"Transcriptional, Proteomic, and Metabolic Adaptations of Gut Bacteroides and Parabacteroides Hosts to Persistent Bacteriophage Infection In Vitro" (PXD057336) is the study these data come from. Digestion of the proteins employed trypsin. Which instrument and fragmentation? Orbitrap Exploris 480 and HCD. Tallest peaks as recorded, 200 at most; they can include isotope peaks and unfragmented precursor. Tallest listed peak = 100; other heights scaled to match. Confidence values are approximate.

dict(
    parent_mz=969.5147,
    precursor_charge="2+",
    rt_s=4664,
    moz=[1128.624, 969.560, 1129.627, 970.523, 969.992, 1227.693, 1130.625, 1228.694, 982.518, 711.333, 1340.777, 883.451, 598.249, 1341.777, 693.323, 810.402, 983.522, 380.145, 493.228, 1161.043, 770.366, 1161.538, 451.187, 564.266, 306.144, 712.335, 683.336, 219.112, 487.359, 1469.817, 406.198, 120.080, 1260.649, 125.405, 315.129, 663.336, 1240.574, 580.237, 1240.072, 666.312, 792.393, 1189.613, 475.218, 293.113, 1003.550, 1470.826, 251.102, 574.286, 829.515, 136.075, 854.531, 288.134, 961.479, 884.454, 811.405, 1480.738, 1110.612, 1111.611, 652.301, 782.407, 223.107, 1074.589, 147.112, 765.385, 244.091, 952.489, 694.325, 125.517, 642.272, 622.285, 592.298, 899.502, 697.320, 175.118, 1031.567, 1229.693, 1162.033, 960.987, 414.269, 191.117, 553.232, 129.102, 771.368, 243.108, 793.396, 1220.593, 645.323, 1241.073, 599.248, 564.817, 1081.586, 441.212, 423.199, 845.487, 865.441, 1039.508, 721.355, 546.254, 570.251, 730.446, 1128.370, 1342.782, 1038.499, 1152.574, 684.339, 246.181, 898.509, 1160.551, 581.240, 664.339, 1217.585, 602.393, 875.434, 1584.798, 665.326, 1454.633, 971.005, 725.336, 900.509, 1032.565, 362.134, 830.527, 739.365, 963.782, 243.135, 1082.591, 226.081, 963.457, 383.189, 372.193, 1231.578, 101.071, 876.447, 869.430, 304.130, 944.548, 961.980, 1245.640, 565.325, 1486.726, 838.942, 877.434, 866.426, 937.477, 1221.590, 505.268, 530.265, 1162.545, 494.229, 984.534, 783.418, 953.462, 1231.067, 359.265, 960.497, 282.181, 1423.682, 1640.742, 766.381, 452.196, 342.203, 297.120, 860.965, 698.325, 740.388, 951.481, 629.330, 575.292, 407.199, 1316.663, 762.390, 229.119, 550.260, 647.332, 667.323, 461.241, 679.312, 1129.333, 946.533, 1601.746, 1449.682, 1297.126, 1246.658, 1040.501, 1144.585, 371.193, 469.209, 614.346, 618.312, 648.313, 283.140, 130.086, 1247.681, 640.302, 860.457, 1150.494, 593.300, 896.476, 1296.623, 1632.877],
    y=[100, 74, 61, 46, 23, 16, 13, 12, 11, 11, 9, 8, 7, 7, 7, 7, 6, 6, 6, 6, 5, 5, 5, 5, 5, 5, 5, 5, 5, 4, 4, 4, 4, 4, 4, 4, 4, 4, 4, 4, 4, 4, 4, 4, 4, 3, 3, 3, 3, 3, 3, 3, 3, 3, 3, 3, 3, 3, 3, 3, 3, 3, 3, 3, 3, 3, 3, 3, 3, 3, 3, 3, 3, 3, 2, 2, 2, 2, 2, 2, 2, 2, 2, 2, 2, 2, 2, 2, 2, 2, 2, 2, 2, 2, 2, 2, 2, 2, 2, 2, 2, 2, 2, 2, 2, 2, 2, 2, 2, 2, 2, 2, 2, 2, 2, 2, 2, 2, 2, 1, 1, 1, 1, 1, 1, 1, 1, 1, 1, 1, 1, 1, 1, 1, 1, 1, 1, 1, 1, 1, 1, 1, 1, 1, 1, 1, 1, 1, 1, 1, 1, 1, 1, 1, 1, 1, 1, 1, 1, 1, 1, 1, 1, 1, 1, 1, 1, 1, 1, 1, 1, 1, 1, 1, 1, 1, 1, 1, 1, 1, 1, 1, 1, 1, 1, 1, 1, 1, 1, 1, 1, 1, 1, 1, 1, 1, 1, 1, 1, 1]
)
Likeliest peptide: FASYELVPSDVQDKLVK, 99%
Formula: C89H140N20O28
Calculated mass: 1937.0146 Da
Mass error: +0.1 ppm
Matched intensity: 50%
Bonds covered: 14 of 16
Precursor neutral mass: 1937.015 Da
Order taken from the database: F1-A2, Q12-D13
Annotation: 147.112 (y1); 246.181 (y2); 359.265 (y3); 487.359 (y4); 730.446 (y6); 829.515 (y7); 944.548 (y8); 1031.567 (y9); 1128.624 (y10); 564.817 (y10^2+); 1227.693 (y11); 614.346 (y11^2+); 1340.777 (y12); 1469.817 (y13); 1632.877 (y14); 860.457 (y15^2+); 219.112 (b2); 306.144 (b3); 469.209 (b4); 598.249 (b5); 711.333 (b6); 810.402 (b7); 129.102 (y1-H2O); 130.086 (y1-NH3); 1110.612 (y10-H2O); 288.134 (b3-H2O); 580.237 (b5-H2O); 693.323 (b6-H2O); 792.393 (b7-H2O); 191.117 (a2); 441.212 (a4); 570.251 (a5); 683.336 (a6); 782.407 (a7); 223.107 (internal SY-CO); 243.135 (internal EL); 244.091 (internal QD); 251.102 (internal SY); 293.113 (internal YE); 342.203 (internal ELV); 362.134 (internal SYE-H2O); 380.145 (internal SYE); 406.198 (internal YEL); 493.228 (internal SYEL); 505.268 (internal YELV); 642.272 (internal PSDVQD); 101.071 (Q immonium); 120.080 (F immonium); 136.075 (Y immonium); 407.199 (internal YEL 13C); 494.229 (internal SYEL 13C); 581.240 (b5-H2O 13C); 599.248 (b5 13C); 684.339 (a6 13C); 694.325 (b6-H2O 13C); 712.335 (b6 13C); 783.418 (a7 13C); 793.396 (b7-H2O 13C); 811.405 (b7 13C); 860.965 (y15^2+ 13C); 1032.565 (y9 13C); 1111.611 (y10-H2O 13C); 1129.627 (y10 13C); 1130.625 (y10 13C2); 1228.694 (y11 13C); 1229.693 (y11 13C2); 1341.777 (y12 13C); 1342.782 (y12 13C2); 1470.826 (y13 13C)
Likely also present: VSIC[Carbamidomethyl]GYADAGTGTTAINLR (2+), giving 175.118 (y1); 845.487 (y8); 946.533 (y9); 1003.550 (y10); 1074.589 (y11); 1189.613 (y12); 1260.649 (y13); 1480.738 (y15)